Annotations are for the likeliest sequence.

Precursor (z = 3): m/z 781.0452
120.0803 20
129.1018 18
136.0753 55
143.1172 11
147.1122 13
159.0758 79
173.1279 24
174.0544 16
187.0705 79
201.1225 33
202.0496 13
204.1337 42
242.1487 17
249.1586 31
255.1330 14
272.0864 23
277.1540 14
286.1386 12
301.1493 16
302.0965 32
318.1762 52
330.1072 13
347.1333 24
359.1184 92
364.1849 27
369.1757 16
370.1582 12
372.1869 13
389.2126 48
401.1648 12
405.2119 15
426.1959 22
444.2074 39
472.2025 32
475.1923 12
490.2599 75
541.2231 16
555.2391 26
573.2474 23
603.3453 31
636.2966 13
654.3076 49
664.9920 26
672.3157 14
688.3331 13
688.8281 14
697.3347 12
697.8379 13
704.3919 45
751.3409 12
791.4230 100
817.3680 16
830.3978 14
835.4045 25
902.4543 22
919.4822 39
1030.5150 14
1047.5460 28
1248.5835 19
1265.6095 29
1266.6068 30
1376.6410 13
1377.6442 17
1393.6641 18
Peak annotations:
147.1122 y1
204.1337 y2
318.1762 y3
389.2126 y4
490.2599 y5
603.3453 y6
704.3919 y7
791.4230 y8
919.4822 y9
1047.5460 y10
1265.6095 y11
1393.6641 y12
697.3347 y12++
835.4045 y14++
187.0705 b2
302.0965 b3
359.1184 b4
472.2025 b5
573.2474 b6
672.3157 b7
129.1018 y1-H2O
301.1493 y3-NH3
372.1869 y4-NH3
902.4543 y9-NH3
1030.5150 y10-NH3
1248.5835 y11-NH3
1376.6410 y12-NH3
688.3331 y12-H2O++
688.8281 y12-NH3++
555.2391 b6-H2O
654.3076 b7-H2O
817.3680 b8-H2O
159.0758 a2
444.2074 a5
173.1279 internal TV-CO
201.1225 internal TV
242.1487 internal LQ
249.1586 internal YL-CO
277.1540 internal YL
286.1386 internal DGI
347.1333 internal QW(+31.99)
364.1849 internal TVY
405.2119 internal YLQ
475.1923 internal QW(+31.99)Q
136.0753 Y immonium
697.8379 y12++ M+1
1266.6068 y11 M+1
1377.6442 y12-NH3 M+1
Top candidate: DADGITVYLQW(+31.99)QQSTLTANGK (90%)
Mods: dioxidation on W11
Elemental formula: C101H157N27O37
Calculated mass: 2340.1234 Da
Mass error: -4.1 ppm
Explained intensity: 86%
Bonds covered: 18 of 20
Source protein: Uncharacterized protein (NVIE_016740, A0A060HS03)
Location: 1140-1160
Species: Nitrososphaera viennensis
Precursor neutral mass: 2340.114 Da
Residues whose order the peaks leave open: D1-A2, Y8-L9

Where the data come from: This one is from Nitrososphaera viennensis EN76. Sample conditions: strain: EN76; material: membrane protein complex (ammonia monooxygenase band); treatment: DSSO cross-linking; medium: freshwater medium with ammonium chloride and pyruvate, continuous culture; extract: DDM membrane extract, BN-PAGE band 7. Enzyme: trypsin. Mass spectrometer: Q Exactive HF. Fragmentation method: HCD.